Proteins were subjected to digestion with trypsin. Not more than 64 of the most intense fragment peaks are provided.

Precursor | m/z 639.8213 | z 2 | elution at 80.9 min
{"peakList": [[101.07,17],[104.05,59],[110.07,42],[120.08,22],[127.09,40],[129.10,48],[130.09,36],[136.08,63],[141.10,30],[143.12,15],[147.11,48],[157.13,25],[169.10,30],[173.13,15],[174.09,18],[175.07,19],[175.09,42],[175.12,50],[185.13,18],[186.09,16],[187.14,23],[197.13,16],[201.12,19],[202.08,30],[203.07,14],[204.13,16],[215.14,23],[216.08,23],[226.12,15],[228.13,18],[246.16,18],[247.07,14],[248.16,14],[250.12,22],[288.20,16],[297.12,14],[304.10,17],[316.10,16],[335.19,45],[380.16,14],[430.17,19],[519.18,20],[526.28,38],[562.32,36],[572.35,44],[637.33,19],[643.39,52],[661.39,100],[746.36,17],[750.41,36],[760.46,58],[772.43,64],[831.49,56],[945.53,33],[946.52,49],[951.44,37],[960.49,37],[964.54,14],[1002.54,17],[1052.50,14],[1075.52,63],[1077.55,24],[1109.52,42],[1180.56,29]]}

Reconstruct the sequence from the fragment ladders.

Precursor (2+) at m/z 639.8213: neutral mass 1277.628 Da.

For the y series, read from the C-terminus and start from water plus a proton (19.018):
y1 147.11: +128.09 = K
y2 248.16: +101.05 = T
y3 335.19: +87.03 = S
y5 562.32: +227.13 = maybe A + R, or L/I + N, or Q + V; order not shown
y6 661.39: +99.07 = V
y7 760.46: +99.07 = V
y8 831.49: +71.03 = A
y9 945.53: +114.04 = N
Spacing between the final y ion and MH+: 333.11 = maybe M(+15.99) + W; order not shown

For the b series, read from the N-terminus and start from a proton (1.007):
b2 203.07: +202.06 = maybe A + M, or D + S; order not shown
b 519.18: +316.11 = a stretch of undetermined residues

Given the precursor mass, the b ion at 203.07 and the y ion at 945.53 break bonds that are 131.04 apart: M

Reading, N- to C-terminus: (202.06 Da)MNAVV(227.13 Da)STK (unresolved stretches are given as masses).

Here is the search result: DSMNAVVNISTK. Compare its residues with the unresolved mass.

202.06 Da is DS, whose residues add up to 202.059.
227.13 Da is NI, whose residues add up to 227.127.
The peptide's calculated mass is 1277.629 Da.

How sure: 99%
Peak annotations:
661.39,y6
104.05,immonium M
760.46,y7
831.49,y8
147.11,y1
129.10,y1-H2O
335.19,y3
562.32,y5
130.09,y1-NH3
945.53,y9
519.18,b5
175.07,a2
316.10,b3-H2O
248.16,y2
203.07,b2